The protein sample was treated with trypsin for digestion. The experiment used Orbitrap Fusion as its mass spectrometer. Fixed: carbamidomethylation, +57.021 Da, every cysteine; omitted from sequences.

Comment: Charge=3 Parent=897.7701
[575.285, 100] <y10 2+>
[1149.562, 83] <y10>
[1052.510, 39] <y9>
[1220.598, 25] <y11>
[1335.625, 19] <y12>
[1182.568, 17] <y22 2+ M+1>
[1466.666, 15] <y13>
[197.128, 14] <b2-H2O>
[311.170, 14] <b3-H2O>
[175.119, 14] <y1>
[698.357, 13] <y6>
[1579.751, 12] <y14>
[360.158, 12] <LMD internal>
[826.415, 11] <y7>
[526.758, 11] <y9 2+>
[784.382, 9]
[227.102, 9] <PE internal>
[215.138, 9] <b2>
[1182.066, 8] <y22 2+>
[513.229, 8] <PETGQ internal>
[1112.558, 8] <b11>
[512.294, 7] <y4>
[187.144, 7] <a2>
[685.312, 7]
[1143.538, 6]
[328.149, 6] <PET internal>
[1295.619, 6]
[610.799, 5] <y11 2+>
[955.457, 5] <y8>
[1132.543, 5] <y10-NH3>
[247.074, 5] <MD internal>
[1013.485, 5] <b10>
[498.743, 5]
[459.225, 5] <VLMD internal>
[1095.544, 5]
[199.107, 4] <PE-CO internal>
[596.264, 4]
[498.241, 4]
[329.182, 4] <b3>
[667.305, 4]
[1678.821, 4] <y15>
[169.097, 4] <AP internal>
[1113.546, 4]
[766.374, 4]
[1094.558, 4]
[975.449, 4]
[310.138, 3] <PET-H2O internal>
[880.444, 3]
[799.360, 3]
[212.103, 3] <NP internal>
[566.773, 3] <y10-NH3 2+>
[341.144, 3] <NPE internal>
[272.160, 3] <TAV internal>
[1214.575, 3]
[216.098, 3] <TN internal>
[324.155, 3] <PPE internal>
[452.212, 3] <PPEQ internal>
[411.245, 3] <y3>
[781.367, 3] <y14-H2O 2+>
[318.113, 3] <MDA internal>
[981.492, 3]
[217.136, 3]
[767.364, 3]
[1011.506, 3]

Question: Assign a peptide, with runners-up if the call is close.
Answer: LTNPETGQTAVLMDAPPEQGETVHR
Estimated confidence: 98%
Alternatives: none